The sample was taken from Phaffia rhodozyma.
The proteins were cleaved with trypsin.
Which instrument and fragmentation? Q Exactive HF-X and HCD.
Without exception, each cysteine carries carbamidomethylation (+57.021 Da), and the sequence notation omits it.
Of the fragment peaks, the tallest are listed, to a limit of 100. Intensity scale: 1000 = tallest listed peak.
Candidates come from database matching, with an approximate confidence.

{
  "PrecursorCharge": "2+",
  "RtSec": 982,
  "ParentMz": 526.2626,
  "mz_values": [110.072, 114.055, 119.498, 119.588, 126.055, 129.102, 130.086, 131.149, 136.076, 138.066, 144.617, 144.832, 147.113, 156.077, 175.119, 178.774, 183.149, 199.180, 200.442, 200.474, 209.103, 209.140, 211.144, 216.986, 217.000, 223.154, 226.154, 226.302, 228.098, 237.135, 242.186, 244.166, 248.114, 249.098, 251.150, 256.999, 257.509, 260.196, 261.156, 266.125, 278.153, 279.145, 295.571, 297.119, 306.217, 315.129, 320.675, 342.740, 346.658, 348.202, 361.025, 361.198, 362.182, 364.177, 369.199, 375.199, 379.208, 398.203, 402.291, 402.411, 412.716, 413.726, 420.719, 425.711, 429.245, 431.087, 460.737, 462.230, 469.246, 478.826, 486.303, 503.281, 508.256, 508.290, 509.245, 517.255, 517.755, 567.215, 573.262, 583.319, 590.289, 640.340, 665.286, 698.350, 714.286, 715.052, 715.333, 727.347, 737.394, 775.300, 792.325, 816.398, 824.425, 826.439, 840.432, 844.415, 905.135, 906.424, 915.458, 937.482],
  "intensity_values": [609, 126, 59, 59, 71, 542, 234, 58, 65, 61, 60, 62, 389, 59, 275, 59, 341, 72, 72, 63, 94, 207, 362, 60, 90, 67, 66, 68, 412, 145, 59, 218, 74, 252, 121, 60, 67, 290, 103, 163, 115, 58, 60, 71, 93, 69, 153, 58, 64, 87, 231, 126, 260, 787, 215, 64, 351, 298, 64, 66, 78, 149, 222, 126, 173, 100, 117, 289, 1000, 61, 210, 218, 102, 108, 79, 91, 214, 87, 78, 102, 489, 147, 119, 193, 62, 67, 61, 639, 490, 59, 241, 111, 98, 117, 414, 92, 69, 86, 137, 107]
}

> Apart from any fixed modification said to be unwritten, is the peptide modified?
Yes, the following: acetylation on the N-terminus.

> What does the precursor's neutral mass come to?
It is 1050.511 Da, since (m/z − 1.00728) × 2 gives that value.

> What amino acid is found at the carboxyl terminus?
K = lysine.

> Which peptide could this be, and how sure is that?
1) (ac)-ANSPHGGELK (confidence 99%)

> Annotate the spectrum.
110.072 [imm. H] | 129.102 [y1-H2O+] | 737.394 [y7+] | 228.098 [b2+] | 147.113 [y1+] | 260.196 [y2+] | 792.325 [b8+] | 130.086 [y1-NH3+] | 503.281 [y5+] | 369.199 [y7++] | 320.675 [y6++] | 640.340 [y6+] | 114.055 [b1+] | 460.737 [y9-H2O++] | 824.425 [y8+] | 517.255 [precursor-H2O++] | 412.716 [y8++] | 297.119 [b3-H2O+] | 315.129 [b3+] | 775.300 [b8-NH3+] | 242.186 [y2-H2O+]
Likely also present: ILKDGPPAGGK (2+, m/z 526.81): 261.156 [y3+] | 429.245 [y5+] | 583.319 [y7+] | 698.350 [y8+] | 826.439 [y9+]